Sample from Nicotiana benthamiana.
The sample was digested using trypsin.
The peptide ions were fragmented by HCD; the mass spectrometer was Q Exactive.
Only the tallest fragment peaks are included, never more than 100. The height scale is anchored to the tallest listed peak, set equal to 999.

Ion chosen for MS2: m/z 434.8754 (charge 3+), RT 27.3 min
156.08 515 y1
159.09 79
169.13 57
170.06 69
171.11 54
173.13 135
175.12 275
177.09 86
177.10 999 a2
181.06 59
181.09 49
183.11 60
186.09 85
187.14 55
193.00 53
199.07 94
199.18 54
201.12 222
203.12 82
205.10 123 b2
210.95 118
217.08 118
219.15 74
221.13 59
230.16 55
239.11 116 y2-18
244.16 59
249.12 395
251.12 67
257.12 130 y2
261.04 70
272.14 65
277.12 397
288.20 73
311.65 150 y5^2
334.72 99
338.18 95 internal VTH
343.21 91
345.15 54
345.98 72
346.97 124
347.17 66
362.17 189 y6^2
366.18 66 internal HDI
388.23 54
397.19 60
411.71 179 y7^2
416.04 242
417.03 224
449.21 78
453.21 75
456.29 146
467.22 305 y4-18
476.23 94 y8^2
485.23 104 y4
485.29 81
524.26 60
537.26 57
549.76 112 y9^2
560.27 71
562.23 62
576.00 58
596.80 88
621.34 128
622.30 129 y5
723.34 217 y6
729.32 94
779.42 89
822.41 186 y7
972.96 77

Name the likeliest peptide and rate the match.
GFFEVTHDITH
Reliability: 99%